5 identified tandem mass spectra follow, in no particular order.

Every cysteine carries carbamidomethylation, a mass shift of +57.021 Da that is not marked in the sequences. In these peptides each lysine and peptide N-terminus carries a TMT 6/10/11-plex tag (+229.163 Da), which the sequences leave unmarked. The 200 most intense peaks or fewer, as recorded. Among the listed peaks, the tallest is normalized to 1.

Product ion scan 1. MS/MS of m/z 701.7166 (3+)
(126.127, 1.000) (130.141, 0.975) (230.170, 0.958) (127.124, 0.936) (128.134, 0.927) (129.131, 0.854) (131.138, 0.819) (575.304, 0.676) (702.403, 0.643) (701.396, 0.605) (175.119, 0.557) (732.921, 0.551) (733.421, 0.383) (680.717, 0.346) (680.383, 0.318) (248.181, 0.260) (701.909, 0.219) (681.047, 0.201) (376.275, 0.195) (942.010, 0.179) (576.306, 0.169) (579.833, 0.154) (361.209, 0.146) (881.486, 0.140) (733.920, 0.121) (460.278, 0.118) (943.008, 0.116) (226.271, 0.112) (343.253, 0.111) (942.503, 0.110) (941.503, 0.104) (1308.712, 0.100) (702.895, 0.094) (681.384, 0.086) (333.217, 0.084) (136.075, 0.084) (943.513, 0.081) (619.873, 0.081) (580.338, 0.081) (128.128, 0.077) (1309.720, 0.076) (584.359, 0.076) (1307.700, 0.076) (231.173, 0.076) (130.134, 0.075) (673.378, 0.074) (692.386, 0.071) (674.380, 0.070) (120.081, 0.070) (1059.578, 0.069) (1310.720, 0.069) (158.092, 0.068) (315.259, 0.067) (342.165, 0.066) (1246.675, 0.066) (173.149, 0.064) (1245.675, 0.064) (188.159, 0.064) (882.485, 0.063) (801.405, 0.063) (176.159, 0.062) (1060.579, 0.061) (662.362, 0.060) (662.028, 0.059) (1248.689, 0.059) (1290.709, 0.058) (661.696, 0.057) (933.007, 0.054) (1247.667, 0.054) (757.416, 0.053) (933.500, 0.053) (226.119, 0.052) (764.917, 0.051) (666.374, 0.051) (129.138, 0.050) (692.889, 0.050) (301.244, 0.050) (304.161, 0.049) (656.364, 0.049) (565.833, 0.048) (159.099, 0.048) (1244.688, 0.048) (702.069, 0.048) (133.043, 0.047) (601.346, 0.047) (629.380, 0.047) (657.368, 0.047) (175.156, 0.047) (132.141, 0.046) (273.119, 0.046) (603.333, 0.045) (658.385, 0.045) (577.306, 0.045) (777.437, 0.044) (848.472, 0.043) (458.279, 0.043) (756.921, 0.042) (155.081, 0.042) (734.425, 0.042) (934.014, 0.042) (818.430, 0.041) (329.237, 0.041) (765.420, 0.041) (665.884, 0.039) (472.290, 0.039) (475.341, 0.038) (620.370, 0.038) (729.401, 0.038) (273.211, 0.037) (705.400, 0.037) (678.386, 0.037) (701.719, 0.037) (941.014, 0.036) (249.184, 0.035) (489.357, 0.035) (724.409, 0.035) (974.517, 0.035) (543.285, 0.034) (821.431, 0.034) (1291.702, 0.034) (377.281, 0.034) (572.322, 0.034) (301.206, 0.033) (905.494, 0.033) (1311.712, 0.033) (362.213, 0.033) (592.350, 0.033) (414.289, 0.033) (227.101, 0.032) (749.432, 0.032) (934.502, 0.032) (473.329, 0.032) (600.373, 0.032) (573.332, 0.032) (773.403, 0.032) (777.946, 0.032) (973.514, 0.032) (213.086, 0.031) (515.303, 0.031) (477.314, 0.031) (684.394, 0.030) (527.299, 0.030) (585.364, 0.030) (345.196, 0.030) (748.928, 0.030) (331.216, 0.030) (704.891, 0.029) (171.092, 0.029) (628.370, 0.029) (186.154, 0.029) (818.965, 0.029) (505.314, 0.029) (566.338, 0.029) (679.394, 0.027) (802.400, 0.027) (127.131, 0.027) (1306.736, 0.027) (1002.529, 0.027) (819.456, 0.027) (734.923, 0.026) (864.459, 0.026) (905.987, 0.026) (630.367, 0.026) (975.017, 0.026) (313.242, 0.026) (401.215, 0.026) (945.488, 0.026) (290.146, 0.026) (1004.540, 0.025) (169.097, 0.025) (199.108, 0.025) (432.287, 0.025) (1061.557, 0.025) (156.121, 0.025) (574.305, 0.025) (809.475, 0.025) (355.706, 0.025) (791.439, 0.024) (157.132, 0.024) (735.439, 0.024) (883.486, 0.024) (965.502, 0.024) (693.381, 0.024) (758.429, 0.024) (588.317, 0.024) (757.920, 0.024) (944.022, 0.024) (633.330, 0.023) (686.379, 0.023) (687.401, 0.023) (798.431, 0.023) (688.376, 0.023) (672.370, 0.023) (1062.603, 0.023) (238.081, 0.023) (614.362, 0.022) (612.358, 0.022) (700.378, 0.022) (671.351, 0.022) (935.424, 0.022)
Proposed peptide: MVDPEKPQLGM(ox)IDR (0.99)
Modifications: oxidation on M11
Backbone bonds with an ion: 10 of 13
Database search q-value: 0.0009
Protein's organism: Homo sapiens
Ions assigned:
reporter	126.127
reporter	127.124
reporter	127.131
reporter	128.128
reporter	128.134
reporter	129.131
reporter	129.138
reporter	130.134
reporter	130.141
reporter	131.138
reporter 13C	132.141
y1-17	158.092
y1	175.119
intact tag	230.170
intact tag 13C	231.173
y2-17	273.119
y2	290.146
a1	333.217
b1	361.209
b1 13C	362.213
a2	432.287
b2	460.278
y5-64	543.285
b3	575.304
b3 13C	576.306
b3 13C2	577.306
b6^2	579.833
b6^2 13C	580.338
int. PEK	584.359
int. PEK 13C	585.364
precursor-64^3	680.383
precursor-64^3 13C	680.717
precursor-64^3 13C2	681.047
precursor-64^3 13C3	681.384
b8^2	692.386
b8^2 13C	692.889
precursor^3	701.719
y11-64^2	732.921
y11-64^2 13C	733.421
y11-64^2 13C2	733.920
y11-64^2 13C3	734.425
b9^2	748.928
b9^2 13C	749.432
y11^2	764.917
y11^2 13C	765.420
a5	773.403
b10^2	777.437
b5	801.405
y8-64	881.486
y8-64 13C	882.485
y8-64 13C2	883.486
y8	945.488

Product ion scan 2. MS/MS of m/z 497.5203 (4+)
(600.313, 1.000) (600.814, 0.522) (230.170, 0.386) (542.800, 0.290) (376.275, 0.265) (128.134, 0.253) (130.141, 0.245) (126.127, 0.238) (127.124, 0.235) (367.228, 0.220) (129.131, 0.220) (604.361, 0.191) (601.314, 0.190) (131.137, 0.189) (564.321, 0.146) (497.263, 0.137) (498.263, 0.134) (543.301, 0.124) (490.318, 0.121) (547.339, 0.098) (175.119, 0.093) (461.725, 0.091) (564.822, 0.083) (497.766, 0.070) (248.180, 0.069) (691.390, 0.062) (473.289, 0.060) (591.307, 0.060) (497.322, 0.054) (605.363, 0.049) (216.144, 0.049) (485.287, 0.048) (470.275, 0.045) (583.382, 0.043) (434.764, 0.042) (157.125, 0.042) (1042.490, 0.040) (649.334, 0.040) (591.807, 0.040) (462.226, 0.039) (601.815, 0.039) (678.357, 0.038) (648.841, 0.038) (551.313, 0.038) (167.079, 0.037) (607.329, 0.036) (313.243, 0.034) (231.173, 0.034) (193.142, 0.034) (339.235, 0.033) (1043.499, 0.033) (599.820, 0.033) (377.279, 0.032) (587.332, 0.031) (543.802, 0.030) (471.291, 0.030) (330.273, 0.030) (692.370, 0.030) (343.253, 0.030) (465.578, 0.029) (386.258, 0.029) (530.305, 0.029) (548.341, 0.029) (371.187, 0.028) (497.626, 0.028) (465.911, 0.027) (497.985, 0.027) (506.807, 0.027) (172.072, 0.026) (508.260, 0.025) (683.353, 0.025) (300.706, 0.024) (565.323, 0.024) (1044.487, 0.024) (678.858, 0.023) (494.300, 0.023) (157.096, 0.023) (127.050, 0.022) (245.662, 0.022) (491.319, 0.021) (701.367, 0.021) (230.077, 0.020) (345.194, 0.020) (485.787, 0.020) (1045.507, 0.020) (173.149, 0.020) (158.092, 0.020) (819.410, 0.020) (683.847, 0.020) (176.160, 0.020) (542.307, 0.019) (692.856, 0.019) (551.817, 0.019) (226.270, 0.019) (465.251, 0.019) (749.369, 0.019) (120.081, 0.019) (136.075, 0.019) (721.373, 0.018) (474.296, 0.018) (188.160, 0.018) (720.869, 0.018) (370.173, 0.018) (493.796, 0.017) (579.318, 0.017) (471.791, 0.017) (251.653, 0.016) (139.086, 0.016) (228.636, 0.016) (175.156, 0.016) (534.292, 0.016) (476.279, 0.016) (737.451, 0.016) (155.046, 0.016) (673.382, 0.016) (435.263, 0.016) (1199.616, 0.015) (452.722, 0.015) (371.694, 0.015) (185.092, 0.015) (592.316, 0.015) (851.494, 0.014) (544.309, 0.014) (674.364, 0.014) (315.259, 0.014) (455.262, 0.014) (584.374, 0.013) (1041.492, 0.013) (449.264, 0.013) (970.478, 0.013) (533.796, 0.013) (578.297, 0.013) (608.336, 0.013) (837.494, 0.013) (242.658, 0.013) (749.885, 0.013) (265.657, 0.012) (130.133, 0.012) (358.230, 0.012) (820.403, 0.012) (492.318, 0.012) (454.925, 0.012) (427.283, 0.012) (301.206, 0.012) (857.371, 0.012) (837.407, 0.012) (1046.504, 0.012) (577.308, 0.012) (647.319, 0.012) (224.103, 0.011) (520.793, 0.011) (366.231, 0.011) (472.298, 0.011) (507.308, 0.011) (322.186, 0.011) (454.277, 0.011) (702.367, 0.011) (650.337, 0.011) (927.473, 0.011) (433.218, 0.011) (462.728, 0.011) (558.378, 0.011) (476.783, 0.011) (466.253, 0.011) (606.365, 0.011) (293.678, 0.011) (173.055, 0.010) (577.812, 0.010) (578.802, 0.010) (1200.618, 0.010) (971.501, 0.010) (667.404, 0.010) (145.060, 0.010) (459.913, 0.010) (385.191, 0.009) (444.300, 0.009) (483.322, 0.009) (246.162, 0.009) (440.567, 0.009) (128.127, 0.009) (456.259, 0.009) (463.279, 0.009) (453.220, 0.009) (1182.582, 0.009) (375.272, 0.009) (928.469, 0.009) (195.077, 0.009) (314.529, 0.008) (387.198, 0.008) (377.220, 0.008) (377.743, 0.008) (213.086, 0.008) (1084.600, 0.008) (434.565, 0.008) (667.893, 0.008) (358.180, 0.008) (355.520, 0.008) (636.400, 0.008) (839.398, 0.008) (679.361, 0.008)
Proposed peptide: ITRPGNTDDPSGGNK (0.99)
Modifications: only the fixed ones
Backbone bonds with an ion: 13 of 14
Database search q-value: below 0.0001
Protein's organism: Homo sapiens
Ions assigned:
reporter	126.127
int. SG-18	127.050
reporter	127.124
reporter	128.127
reporter	128.134
reporter	129.131
reporter	130.133
reporter	130.141
reporter	131.137
int. SG	145.060
int. PS-28	157.096
int. PS-18	167.079
int. GN	172.072
int. PS	185.092
int. DP	213.086
intact tag	230.170
intact tag 13C	231.173
y2^2	245.662
y2^2 13C	246.162
y3-17^2	265.657
b3^2	300.706
b3^2 13C	301.206
a1	315.259
b1	343.253
int. PGNT	370.173
y1	376.275
y1 13C	377.279
b5^2	377.743
b6^2	434.764
b6^2 13C	435.263
b2	444.300
y2-17	473.289
y2-17 13C	474.296
b7-18^2	476.279
b7-18^2 13C	476.783
b7^2	485.287
b7^2 13C	485.787
y2	490.318
y2 13C	491.319
y2 13C2	492.318
b8-18^2	533.796
b8-17^2	534.292
b8^2	542.800
b8^2 13C	543.301
b8^2 13C2	543.802
b8^2 13C3	544.309
y3	547.339
y3 13C	548.341
b3-17	583.382
y4-17	587.332
b9-18^2	591.307
b9-18^2 13C	591.807
b9^2	600.313
b9^2 13C	600.814
b9^2 13C2	601.314
b9^2 13C3	601.815
y4	604.361
y4 13C	605.363
y4 13C2	606.365
b10^2	648.841
y5-18	673.382
y5-17	674.364
b11-18^2	683.353
y5	691.390
b12^2	720.869
b12^2 13C	721.373
b5-17	737.451
b13^2	749.369
b6-17	851.494
b8	1084.600
b9-17	1182.582
b9	1199.616
b9 13C	1200.618

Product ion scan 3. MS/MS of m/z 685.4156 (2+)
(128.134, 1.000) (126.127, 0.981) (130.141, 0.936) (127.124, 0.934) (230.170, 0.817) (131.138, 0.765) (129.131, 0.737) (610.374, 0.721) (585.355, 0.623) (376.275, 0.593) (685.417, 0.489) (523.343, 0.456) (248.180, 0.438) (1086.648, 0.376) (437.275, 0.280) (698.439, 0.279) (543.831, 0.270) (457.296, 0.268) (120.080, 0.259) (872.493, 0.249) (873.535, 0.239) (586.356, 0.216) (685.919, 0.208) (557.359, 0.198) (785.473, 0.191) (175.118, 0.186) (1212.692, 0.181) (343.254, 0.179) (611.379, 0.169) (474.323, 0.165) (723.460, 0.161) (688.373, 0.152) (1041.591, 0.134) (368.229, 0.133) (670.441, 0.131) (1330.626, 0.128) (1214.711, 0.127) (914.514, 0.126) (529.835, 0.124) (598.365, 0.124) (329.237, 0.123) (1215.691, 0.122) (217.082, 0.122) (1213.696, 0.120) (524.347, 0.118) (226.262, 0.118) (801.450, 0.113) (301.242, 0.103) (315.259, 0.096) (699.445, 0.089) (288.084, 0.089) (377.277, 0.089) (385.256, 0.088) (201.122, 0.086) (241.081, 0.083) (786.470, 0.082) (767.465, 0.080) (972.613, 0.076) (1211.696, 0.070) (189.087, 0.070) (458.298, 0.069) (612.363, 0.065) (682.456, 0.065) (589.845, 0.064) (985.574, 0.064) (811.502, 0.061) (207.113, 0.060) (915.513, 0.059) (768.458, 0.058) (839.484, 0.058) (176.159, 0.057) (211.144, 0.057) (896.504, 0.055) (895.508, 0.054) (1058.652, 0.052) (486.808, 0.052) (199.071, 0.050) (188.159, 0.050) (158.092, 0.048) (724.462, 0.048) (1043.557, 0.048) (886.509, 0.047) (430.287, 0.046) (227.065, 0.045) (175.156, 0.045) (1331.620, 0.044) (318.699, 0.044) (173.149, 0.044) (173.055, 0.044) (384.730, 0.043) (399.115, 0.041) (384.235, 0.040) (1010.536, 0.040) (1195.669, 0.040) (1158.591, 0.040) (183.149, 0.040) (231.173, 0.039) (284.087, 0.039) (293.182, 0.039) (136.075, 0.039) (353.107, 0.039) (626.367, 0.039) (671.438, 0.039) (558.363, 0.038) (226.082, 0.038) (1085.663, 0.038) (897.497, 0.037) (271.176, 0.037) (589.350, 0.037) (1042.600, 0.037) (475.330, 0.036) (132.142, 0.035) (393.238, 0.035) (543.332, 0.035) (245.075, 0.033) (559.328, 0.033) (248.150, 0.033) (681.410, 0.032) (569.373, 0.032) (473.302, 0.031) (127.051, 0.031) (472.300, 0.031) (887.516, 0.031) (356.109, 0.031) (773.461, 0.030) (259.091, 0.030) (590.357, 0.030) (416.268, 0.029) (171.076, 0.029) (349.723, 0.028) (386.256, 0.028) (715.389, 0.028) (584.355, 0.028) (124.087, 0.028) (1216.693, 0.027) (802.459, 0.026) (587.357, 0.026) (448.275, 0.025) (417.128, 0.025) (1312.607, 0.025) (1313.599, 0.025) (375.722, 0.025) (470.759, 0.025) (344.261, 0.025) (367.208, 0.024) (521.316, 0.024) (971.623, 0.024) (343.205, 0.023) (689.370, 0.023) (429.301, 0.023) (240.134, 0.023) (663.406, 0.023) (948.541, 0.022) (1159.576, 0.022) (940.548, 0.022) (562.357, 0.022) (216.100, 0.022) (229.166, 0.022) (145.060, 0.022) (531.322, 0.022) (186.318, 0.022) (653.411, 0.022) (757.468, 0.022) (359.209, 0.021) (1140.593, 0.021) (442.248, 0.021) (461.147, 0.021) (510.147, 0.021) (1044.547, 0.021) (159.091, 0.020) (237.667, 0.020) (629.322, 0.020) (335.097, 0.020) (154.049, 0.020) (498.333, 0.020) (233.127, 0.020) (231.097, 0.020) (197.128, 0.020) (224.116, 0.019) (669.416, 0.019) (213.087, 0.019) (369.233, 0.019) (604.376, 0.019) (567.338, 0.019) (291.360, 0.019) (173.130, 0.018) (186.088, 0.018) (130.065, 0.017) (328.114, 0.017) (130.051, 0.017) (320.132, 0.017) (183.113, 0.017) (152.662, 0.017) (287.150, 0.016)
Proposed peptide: VTEEIAIPLR (0.90)
Modifications: only the fixed ones
Backbone bonds with an ion: 8 of 9
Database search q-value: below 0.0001
Protein's organism: Homo sapiens
Ions assigned:
reporter	126.127
reporter	127.124
reporter	128.134
reporter	129.131
reporter	130.141
reporter	131.138
reporter 13C	132.142
y1-17	158.092
y1	175.118
intact tag	230.170
intact tag 13C	231.173
y2-17	271.176
a1	301.242
b1	329.237
y3-17	368.229
y3-17 13C	369.233
y3	385.256
y3 13C	386.256
b2	430.287
y4	498.333
b3	559.328
y5	569.373
y6	682.456
precursor^2	685.417
precursor^2 13C	685.919
b4	688.373
a5	773.461
b5	801.450
b5 13C	802.459
y7	811.502
b6	872.493
y8	940.548
b7	985.574
y9	1041.591
y9 13C	1042.600

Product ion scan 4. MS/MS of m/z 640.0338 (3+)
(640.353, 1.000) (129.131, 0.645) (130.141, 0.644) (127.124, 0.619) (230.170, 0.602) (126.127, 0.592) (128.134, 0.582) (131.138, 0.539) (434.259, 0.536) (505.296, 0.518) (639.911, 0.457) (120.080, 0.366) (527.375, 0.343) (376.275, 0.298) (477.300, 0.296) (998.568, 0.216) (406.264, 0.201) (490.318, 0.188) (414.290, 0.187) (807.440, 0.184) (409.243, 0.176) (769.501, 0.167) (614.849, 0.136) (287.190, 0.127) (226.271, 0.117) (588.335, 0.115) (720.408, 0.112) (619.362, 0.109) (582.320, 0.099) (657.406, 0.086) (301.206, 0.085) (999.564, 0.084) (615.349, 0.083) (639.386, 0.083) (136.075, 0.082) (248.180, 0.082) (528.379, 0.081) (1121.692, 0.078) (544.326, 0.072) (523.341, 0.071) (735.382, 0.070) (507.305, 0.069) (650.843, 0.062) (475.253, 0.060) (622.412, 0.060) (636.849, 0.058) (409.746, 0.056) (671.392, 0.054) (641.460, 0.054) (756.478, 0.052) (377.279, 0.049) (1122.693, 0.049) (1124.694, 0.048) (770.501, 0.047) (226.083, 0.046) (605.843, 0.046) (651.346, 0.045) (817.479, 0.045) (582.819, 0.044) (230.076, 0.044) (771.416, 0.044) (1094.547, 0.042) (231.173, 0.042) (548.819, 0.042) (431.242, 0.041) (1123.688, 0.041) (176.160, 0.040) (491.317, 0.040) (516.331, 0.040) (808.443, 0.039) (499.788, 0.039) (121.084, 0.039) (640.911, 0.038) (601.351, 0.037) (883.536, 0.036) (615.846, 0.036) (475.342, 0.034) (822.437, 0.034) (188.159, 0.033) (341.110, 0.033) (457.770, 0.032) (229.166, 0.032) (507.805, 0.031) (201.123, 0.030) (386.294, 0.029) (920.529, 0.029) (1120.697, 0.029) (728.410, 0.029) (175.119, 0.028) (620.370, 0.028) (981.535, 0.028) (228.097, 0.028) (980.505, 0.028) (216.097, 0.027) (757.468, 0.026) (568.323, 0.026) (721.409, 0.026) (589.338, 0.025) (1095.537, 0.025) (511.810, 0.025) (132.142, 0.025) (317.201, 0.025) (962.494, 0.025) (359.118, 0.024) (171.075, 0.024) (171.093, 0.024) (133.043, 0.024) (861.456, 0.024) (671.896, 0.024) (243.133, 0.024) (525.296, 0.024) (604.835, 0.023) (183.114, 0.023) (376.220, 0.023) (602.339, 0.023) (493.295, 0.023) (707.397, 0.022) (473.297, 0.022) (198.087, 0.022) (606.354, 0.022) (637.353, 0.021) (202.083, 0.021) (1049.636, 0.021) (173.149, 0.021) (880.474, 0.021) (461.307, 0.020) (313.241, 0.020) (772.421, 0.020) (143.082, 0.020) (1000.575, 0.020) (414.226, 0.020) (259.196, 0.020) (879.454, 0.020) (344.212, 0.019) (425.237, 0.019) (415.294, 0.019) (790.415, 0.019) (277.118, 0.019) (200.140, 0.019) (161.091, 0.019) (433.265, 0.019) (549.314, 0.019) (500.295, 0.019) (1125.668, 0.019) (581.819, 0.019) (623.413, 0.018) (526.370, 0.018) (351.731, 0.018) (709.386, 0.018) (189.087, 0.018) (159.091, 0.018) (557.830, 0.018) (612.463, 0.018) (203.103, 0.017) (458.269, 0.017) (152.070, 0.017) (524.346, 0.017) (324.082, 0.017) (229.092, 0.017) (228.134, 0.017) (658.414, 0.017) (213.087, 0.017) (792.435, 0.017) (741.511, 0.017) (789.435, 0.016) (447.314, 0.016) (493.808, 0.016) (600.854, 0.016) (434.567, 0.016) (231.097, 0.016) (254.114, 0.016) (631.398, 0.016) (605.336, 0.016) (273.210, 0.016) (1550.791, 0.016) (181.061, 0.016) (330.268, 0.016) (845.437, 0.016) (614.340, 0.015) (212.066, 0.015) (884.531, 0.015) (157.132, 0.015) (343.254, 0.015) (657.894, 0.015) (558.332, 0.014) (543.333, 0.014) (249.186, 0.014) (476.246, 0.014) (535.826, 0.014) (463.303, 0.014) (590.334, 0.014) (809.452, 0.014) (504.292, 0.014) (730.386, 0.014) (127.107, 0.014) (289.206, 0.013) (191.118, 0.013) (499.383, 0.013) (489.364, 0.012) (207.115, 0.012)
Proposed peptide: AILLENDLSTENK (0.99)
Modifications: only the fixed ones
Backbone bonds with an ion: 11 of 12
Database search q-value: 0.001
Protein's organism: Homo sapiens
Ions assigned:
reporter	126.127
reporter	127.124
reporter	128.134
reporter	129.131
reporter	130.141
reporter	131.138
reporter 13C	132.142
intact tag	230.170
intact tag 13C	231.173
a1	273.210
b1	301.206
int. END-18	341.110
int. END	359.118
y1	376.275
y1 13C	377.279
a2	386.294
b2	414.290
b2 13C	415.294
y2	490.318
y2 13C	491.317
a3	499.383
b3	527.375
b3 13C	528.379
y3-18	601.351
y3-17	602.339
y3	619.362
y3 13C	620.370
y4	720.408
y4 13C	721.409
a5	741.511
b5	769.501
b5 13C	770.501
y5-18	789.435
y5-17	790.415
y5	807.440
y5 13C	808.443
y5 13C2	809.452
b6	883.536
y6	920.529
b7-17	981.535
b7	998.568
b7 13C	999.564
b7 13C2	1000.575

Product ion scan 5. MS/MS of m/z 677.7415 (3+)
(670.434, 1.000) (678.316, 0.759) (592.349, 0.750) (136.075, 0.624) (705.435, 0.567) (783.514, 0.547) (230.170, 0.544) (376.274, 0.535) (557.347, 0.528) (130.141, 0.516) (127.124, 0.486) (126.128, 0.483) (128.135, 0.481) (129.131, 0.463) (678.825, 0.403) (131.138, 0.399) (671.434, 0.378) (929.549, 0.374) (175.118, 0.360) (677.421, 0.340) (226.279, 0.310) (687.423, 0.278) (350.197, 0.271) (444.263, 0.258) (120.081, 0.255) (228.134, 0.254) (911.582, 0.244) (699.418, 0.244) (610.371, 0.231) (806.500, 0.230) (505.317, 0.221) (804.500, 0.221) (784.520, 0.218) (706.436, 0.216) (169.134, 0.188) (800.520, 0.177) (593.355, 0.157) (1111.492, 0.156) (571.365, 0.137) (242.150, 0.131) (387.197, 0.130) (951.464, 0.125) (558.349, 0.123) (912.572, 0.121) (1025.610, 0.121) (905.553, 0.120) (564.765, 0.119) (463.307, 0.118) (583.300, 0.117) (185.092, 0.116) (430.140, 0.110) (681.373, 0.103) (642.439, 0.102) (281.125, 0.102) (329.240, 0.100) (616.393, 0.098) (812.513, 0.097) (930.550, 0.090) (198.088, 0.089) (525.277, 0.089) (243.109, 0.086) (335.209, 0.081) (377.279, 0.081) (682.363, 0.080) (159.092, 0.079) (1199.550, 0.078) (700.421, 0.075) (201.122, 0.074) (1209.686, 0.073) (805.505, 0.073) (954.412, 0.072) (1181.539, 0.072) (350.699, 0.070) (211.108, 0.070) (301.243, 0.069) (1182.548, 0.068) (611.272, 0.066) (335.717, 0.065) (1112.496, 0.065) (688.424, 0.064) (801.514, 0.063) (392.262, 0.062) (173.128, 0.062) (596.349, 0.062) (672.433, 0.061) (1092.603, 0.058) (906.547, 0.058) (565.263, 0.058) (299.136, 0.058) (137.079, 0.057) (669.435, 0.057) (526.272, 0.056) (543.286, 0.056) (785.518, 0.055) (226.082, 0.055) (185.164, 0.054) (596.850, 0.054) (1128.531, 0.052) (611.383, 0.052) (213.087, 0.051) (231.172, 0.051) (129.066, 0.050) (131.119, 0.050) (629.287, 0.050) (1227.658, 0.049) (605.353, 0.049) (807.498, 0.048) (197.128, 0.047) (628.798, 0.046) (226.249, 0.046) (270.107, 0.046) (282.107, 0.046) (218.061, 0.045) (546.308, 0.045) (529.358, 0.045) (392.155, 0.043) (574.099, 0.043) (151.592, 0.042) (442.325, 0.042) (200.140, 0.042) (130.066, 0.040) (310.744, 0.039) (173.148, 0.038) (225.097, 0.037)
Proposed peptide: VDLILQNTTVISEK (0.99)
Modifications: only the fixed ones
Backbone bonds with an ion: 13 of 13
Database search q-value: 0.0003
Protein's organism: Homo sapiens
Ions assigned:
reporter	126.128
reporter	127.124
reporter	128.135
reporter	129.131
reporter	130.141
reporter	131.138
int. TV-28	173.128
int. TV	201.122
intact tag	230.170
intact tag 13C	231.172
int. LQ	242.150
int. QN	243.109
a1	301.243
b1	329.240
y1	376.274
y1 13C	377.279
b2	444.263
y2	505.317
a3	529.358
b3	557.347
b3 13C	558.349
y3	592.349
y3 13C	593.355
a4	642.439
b4	670.434
b4 13C	671.434
b4 13C2	672.433
y4-18	687.423
y4-18 13C	688.424
y4	705.435
y4 13C	706.436
b5	783.514
b5 13C	784.520
b5 13C2	785.518
y5	804.500
y5 13C	805.505
y6	905.553
b6	911.582
b7	1025.610
b9-18	1209.686

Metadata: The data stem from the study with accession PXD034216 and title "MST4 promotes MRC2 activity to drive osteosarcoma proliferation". Organism of origin: Homo sapiens. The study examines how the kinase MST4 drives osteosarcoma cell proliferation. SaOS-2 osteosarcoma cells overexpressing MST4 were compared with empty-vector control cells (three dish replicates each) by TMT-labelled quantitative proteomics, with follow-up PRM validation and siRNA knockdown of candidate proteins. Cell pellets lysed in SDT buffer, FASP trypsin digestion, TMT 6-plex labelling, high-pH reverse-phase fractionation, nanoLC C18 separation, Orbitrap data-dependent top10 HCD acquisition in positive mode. The sample: strain: SaOS-2; material: osteosarcoma cells; tmt mix: MST4 overexpression and empty vector control, three replicates each. Proteolysis was carried out with trypsin. Acquisition: HCD on Orbitrap Fusion.